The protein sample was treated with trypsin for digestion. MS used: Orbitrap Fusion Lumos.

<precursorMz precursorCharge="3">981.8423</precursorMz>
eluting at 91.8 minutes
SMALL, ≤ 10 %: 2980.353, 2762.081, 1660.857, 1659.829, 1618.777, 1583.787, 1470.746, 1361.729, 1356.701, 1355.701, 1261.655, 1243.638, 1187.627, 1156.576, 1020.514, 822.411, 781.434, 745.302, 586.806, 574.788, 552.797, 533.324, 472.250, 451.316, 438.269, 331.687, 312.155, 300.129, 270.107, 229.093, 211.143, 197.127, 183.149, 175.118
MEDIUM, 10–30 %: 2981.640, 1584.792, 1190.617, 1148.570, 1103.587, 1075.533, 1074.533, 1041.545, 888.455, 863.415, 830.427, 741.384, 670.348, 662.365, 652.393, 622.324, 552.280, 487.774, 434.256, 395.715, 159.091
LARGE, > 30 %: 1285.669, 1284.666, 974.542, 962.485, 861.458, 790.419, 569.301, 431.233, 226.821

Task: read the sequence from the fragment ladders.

Precursor record: m/z 981.8423 | charge 3+ | neutral mass 2942.505 Da.

y ions read from the C-terminal end; the starting point is water plus a proton (19.018):
y1 175.118: +156.100 = R
y ion 472.250: +297.132 = a gap, left open
y ion 569.301: +97.051 = P
y ion 670.348: +101.047 = T
y ion 741.384: +71.036 = A
y ion 888.455: +147.071 = F
y ion 1074.533: +186.078 = W
y ion 1284.666: +210.133 = a gap, perhaps L/I + P
y ion 1355.701: +71.035 = A
y ion 1583.787: +228.086 = a gap, perhaps M + P, or N + N
From the end of the y ladder to the whole peptide (MH+): 1359.73 = a gap, left open

With a proton (1.007) as the starting point, the b ladder from the N-terminus reads:
b1 434.256: +433.249 = E with the terminal +304.21
b2 533.324: +99.068 = V
b3 662.365: +129.041 = E
b4 790.419: +128.054 = Q
b5 861.458: +71.039 = A
b6 974.542: +113.084 = L/I
b7 1103.587: +129.045 = E
b8 1190.617: +87.030 = S
b9 1261.655: +71.038 = A
b ion 1659.829: +398.174 = a gap, left open

Between the cleavages of b 1261.655 and y 1583.787, by the precursor mass: 99.08 = V

So far the sequence reads (+304.21)-EVEQALESAV[228.086 Da]A[210.133 Da]WFATP[297.132 Da]R, with masses in place of the unread parts. L = Leu or Ile.

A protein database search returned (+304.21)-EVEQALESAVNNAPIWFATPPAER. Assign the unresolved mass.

228.086 = NN (calculated 228.086)
210.133 = PI (calculated 210.137)
297.132 = PAE (calculated 297.132)
Whole peptide: calculated 2942.510 Da, measured 2942.505.

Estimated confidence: very strong
Fragment annotation: {"y1+": 175.118, "y4+": 472.250, "y5+": 569.301, "y6+": 670.348, "y7+": 741.384, "y8+": 888.455, "y9+": 1074.533, "y11+": 1284.666, "y12+": 1355.701, "y14+": 1583.787, "b1+": 434.256, "b2+": 533.324, "b3+": 662.365, "b4+": 790.419, "b5+": 861.458, "b6+": 974.542, "b7+": 1103.587, "b8+": 1190.617, "b9+": 1261.655, "b13+": 1659.829, "y5-NH3+": 552.280, "b9-H2O+": 1243.638, "internal PI-CO": 183.149, "internal PI": 211.143, "internal NN": 229.093, "internal NNA": 300.129, "imm W": 159.091, "y9+ isotope": 1075.533, "y11+ isotope": 1285.669, "y12+ isotope": 1356.701}